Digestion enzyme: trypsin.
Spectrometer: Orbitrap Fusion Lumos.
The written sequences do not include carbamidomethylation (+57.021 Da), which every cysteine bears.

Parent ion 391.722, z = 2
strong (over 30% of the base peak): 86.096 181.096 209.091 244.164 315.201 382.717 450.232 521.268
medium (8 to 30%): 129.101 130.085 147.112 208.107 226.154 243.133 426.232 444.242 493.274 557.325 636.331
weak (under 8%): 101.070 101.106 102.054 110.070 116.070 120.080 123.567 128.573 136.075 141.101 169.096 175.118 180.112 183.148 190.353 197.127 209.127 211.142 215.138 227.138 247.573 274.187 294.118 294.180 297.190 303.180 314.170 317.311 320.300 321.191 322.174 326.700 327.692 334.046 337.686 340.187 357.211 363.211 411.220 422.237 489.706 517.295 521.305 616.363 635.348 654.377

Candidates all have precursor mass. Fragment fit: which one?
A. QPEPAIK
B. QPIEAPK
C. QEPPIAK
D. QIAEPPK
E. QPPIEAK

QPIEAPK, listed as B. Looking at matched b and y ions, we get 5 for A, 8 for B, 4 for C, 5 for D and 5 for E.

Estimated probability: 99%
Fragment annotation: y_2 (244.164), b_5-H2O (521.268), L/I immonium (86.096), b_4-H2O (450.232), y_3 (315.201), b_2-NH3 (209.091), prec-H2O++ (382.717), y_4 (444.242), b_2-H2O (208.107), y_5 (557.325), y_1 (147.112), y_4-H2O (426.232), y_1-H2O (129.101), y_2-H2O (226.154), int(IE) (243.133), b_6 (636.331), y_1-NH3 (130.085), int(AP) (169.096), b_3-H2O (321.191), K immonium (101.106), int(PI-CO) (183.148), y_2-NH3 (227.138), int(IE-CO) (215.138), int(AP-CO) (141.101), y_6 (654.377), int(IEA) (314.170), E immonium (102.054), y_6++ (327.692), a_1 (101.070), int(PIEA) (411.220), b_3-NH3 (322.174), int(PIE) (340.187), int(PI) (211.142), y_3-H2O (297.190)